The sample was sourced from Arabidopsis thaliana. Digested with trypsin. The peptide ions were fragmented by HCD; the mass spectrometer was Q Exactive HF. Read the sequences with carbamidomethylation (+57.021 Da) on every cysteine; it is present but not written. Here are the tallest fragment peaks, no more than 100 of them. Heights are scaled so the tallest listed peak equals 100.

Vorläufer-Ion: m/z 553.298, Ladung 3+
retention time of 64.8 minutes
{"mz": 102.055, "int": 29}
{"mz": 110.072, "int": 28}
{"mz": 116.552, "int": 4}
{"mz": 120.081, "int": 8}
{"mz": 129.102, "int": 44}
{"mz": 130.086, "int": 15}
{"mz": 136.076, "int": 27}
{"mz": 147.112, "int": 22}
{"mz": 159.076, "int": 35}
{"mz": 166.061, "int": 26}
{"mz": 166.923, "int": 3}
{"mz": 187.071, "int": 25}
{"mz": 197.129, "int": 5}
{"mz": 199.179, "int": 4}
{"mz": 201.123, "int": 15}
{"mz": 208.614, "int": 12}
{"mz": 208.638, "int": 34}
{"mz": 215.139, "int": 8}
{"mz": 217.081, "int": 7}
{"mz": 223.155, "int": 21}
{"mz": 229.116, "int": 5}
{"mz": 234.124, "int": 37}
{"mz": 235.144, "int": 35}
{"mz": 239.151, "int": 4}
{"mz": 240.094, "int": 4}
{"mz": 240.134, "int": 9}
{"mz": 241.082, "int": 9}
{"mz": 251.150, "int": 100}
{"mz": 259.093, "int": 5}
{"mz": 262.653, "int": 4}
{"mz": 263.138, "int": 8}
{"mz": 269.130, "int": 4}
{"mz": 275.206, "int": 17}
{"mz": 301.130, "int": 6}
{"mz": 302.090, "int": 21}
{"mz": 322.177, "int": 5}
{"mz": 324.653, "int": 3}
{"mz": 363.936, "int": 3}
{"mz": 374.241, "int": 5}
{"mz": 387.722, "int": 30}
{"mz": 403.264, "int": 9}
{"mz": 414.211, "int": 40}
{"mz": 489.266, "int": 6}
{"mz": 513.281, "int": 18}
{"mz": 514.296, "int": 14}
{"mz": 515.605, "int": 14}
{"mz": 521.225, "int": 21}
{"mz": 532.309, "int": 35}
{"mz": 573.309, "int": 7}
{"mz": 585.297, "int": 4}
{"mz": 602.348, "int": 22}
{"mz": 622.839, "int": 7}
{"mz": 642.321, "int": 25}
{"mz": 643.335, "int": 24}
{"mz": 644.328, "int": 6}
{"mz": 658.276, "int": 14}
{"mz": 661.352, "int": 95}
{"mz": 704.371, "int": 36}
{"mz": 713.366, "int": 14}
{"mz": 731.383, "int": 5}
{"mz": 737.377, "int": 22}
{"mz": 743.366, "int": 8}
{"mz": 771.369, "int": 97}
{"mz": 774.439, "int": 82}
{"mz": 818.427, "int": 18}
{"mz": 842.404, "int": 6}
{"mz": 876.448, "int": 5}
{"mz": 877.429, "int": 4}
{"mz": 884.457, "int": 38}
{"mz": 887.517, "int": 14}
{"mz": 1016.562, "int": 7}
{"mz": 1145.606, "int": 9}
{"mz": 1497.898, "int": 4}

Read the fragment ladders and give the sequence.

Precursor record: m/z 553.298 | charge 3+ | neutral mass 1656.872 Da.

Series: y; read from: C-terminus; start: water plus a proton (19.018):
y1 147.112: +128.094 = K
y2 275.206: +128.094 = K
y3 403.264: +128.058 = Q
y4 532.309: +129.045 = E
y5 661.352: +129.043 = E
y6 774.439: +113.087 = L/I
y7 887.517: +113.078 = L/I
y8 1016.562: +129.045 = E
y9 1145.606: +129.044 = E
Mass difference, last y ion to MH+: 512.27 = an unassigned stretch

b series, read from the N-terminus, beginning at a proton (1.007):
b2 251.150: +250.143 = possibly H + L/I
b3 414.211: +163.061 = Y
b4 513.281: +99.070 = V
b5 642.321: +129.040 = E
b6 771.369: +129.048 = E
b7 884.457: +113.088 = L/I

These steps get as far as (250.143 Da)YVEELLEEQKK, leaving the gaps open. Leu and Ile weigh the same, so both are written L.

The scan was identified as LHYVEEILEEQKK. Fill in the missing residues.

Gap 250.143 -> LH (250.143)
The peptide's calculated mass is 1656.872 Da.

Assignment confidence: 99%
Annotated peaks: 102.055 = imm E; 110.072 = imm H; 129.102 = y1-H2O; 130.086 = y1-NH3; 136.076 = imm Y; 147.112 = y1; 223.155 = a2; 235.144 = int. YV-CO; 241.082 = int. EE-H2O; 251.150 = b2; 259.093 = int. EE; 263.138 = int. YV; 275.206 = y2; 301.130 = int. HY; 322.177 = y5-H2O^2+; 387.722 = y6^2+; 403.264 = y3; 414.211 = b3; 513.281 = b4; 514.296 = y4-H2O; 515.605 = y12^3+; 521.225 = int. YVEE; 532.309 = y4; 573.309 = y9^2+; 622.839 = y10^2+; 642.321 = b5; 643.335 = y5-H2O; 644.328 = y5-NH3; 661.352 = y5; 704.371 = y11^2+; 771.369 = b6; 774.439 = y6; 884.457 = b7; 887.517 = y7; 1016.562 = y8; 1145.606 = y9
Another precursor seems to contribute: DALREQESELDNLK (3+), giving 187.071 = b2; 374.241 = y3; 489.266 = y4; 585.297 = b5; 602.348 = y5; 818.427 = y7; 842.404 = b7